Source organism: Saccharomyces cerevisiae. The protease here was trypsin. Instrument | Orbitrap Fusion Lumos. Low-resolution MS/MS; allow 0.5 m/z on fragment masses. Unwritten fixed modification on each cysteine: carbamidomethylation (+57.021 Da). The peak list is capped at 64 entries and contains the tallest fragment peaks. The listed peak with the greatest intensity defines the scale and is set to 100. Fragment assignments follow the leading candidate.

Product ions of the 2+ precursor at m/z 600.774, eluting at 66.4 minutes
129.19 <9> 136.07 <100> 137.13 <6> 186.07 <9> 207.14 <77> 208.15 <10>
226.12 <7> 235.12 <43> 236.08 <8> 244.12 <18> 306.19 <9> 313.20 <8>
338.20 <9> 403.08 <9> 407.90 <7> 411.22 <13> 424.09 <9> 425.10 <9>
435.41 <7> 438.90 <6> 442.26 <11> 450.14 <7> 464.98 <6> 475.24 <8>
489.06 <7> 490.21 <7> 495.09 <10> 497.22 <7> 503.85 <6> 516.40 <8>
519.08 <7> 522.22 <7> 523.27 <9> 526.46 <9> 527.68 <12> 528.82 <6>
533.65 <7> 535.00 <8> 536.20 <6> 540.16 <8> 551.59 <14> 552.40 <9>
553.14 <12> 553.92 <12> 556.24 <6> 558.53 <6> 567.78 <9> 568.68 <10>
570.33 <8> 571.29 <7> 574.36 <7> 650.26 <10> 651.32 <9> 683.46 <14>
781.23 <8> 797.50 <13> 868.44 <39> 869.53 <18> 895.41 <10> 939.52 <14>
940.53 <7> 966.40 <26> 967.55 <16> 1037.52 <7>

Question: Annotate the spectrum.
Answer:
244.12 → y2 +PK
411.22 → y3 +S(ph)
540.16 → y4 +E
781.23 → y6 +LQ
895.41 → y7 +N
966.40 → y8 +A
1037.52 → y9 +A
235.12 → b2 +YA
306.19 → b3 +A
129.19 → y1-H2O
226.12 → y2-H2O
313.20 → y3-H3PO4
442.26 → y4-H3PO4
522.22 → y4-H2O
523.27 → y4-NH3
570.33 → y5-H3PO4
650.26 → y5-H2O
683.46 → y6-H3PO4
797.50 → y7-H3PO4
868.44 → y8-H3PO4
939.52 → y9-H3PO4
403.08 → b4-NH3
516.40 → b5-NH3
207.14 → a2
869.53 → y8-H3PO4 isotope
940.53 → y9-H3PO4 isotope
967.55 → y8 isotope

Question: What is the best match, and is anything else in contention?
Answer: YAANLQES(ph)PK (99%)

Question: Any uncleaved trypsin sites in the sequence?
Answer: No.